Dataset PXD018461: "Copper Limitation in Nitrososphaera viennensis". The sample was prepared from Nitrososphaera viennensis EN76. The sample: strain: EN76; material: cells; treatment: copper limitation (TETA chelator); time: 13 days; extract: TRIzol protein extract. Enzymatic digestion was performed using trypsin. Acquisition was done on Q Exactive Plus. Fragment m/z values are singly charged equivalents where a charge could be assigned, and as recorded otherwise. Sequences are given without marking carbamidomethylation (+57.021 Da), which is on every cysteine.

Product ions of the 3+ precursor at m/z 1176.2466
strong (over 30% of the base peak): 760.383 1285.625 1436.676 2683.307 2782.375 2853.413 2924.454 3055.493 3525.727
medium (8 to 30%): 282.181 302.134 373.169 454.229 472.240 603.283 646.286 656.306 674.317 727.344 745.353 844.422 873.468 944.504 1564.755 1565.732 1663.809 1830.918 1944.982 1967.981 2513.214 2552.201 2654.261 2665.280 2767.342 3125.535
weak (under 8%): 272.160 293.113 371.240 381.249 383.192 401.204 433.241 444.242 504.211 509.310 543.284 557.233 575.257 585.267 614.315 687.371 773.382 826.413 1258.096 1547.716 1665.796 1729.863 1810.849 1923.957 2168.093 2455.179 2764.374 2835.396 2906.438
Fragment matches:
- 433.241: y4+
- 760.383: y7+ +PTE
- 873.468: y8+ +L
- 944.504: y9+ +A
- 1729.863: y16+
- 1830.918: y17+ +T
- 1967.981: y18+ +H
- 2168.093: y20+ +SL
- 2513.214: y23+ +GCQ
- 1285.625: y24++ +G
- 2683.307: y25+ +L
- 2782.375: y26+ +V
- 2853.413: y27+ +A
- 2924.454: y28+ +A
- 3055.493: y29+ +M
- 272.160: b3+ +VAT
- 401.204: b4+ +E
- 472.240: b5+ +A
- 603.283: b6+ +M
- 674.317: b7+ +A
- 745.353: b8+ +A
- 844.422: b9+ +V
- 2654.261: b26+
- 2767.342: b27+ +L
- 2552.201: y24-H2O+
- 2665.280: y25-H2O+
- 2764.374: y26-H2O+
- 2835.396: y27-H2O+
- 2906.438: y28-H2O+
- 383.192: b4-H2O+
- 454.229: b5-H2O+
- 585.267: b6-H2O+
- 656.306: b7-H2O+
- 727.344: b8-H2O+
- 826.413: b9-H2O+
- 444.242: a5+
- 282.181: ALP internal
- 302.134: ATE internal
- 373.169: ATEA internal
Best hit: VATEAMAAVLGGCQSLHTNSRDEALALPTEQSAK (confidence 99%)
Modified residues: only the fixed ones; Theoretical neutral mass: 3525.7192 Da; Mass error: -0.3 ppm; Protein match: Methylmalonyl-CoA mutase, large subunit (mut, A0A060HUM7); Stretches of unproven order: V1-T3, G12-Q14, S15-L16, N19-L25, P28-E30, Q31-K34